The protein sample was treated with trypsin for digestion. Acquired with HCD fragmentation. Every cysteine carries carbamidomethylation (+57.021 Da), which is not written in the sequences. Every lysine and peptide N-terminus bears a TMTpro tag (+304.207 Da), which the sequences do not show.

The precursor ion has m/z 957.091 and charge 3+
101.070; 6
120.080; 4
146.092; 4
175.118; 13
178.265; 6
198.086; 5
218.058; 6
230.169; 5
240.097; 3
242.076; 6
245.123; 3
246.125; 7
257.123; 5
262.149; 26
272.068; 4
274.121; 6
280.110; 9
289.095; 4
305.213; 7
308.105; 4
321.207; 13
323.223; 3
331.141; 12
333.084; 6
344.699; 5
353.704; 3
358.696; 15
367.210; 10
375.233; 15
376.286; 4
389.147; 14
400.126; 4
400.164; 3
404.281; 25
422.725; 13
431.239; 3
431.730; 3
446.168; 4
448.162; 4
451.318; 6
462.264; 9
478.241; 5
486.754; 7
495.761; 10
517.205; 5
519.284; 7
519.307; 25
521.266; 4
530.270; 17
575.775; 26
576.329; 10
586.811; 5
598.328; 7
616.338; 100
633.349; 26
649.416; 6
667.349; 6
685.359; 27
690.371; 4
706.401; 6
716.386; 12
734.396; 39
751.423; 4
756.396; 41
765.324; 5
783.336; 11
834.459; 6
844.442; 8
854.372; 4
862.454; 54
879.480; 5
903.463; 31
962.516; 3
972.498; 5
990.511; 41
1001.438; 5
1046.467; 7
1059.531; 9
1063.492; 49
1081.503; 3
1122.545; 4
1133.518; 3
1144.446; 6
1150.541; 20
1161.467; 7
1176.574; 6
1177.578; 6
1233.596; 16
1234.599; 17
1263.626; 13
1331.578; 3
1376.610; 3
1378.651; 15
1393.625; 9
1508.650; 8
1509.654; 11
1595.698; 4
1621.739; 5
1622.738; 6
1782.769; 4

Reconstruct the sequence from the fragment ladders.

The precursor has m/z 957.091 and charge 3+, which gives a neutral mass of 2868.251 Da.

Here is the y series, read from the C-terminus and starting from water plus a proton (19.018):
y1 175.118: +156.100 = R
y2 262.149: +87.031 = S
y3 375.233: +113.084 = L/I
y4 462.264: +87.031 = S
y5 519.284: +57.020 = G
y6 616.338: +97.054 = P
y7 783.336: +166.998 = S(+79.97)
y8 854.372: +71.036 = A
y9 1001.438: +147.066 = F
y10 1161.467: +160.029 = C(+57.02)
y12 1331.578: +170.111 = possibly A + V, or G + L/I
The whole peptide (MH+) lies 1537.68 above the last y ion, matching an unresolved gap

Starting from a proton (1.007), the b series reads from the N-terminus:
b1 404.281: +403.274 = V with the terminal +304.21
b2 519.307: +115.026 = D
b3 576.329: +57.022 = G
b4 633.349: +57.020 = G
b5 734.396: +101.047 = T
b6 862.454: +128.058 = Q
b7 990.511: +128.057 = Q
b8 1150.541: +160.030 = C(+57.02)
b9 1263.626: +113.085 = L/I
b10 1378.651: +115.025 = D
b12 1595.698: +217.047 = possibly C(+57.02) + G

From b 1378.651, y 1331.578 and the neutral mass: 160.04 = C(+57.02)
From b 1595.698, y 1331.578 and the neutral mass: 57.01 = G
From b 1595.698, y 1161.467 and the neutral mass: 113.10 = L/I

The sequence assigned to this spectrum is VDGGTQQCLDCGLCFAS[+79.9663]PGSLSR, and its computed mass is 2868.257 Da. The mass differences alone cannot distinguish L from I.

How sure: high, 99%
Fragment annotation: y1 at 175.118; y2 at 262.149; y3 at 375.233; y4 at 462.264; y5 at 519.284; y6 at 616.338; y7 at 783.336; y8 at 854.372; y9 at 1001.438; y10 at 1161.467; y12 at 1331.578; b1 at 404.281; b2 at 519.307; b3 at 576.329; b4 at 633.349; b5 at 734.396; b6 at 862.454; b7 at 990.511; b8 at 1150.541; b9 at 1263.626; b10 at 1378.651; b12 at 1595.698; y2-NH3 at 245.123; y6-H2O at 598.328; y7-H3PO4 at 685.359; y7-H2O at 765.324; y8-H3PO4 at 756.396; y9-H3PO4 at 903.463; y10-H3PO4 at 1063.492; y10-NH3 at 1144.446; y11-H3PO4 at 1176.574; y12-H3PO4 at 1233.596; y13-H3PO4 at 1393.625; y14-H3PO4 at 1508.650; y15-H3PO4 at 1621.739; b5-H2O at 716.386; b6-H2O at 844.442; b7-H2O at 972.498; b8-NH3 at 1133.518; a1 at 376.286; a5 at 706.401; a6 at 834.459; a7 at 962.516; a8 at 1122.545; internal CG at 218.058; internal CL-CO at 246.125; internal QQ at 257.123; internal CL at 274.121; internal CF-CO at 280.110; internal QC at 289.095; internal CF at 308.105; internal CGL at 331.141; internal DCG at 333.084; internal CLD at 389.147; internal LDCG at 446.168; internal QCLD at 517.205; imm Q at 101.070; imm F at 120.080; whole tag at 305.213; y11-H3PO4 M+1 at 1177.578; y12-H3PO4 M+1 at 1234.599; y14-H3PO4 M+1 at 1509.654; y15-H3PO4 M+1 at 1622.738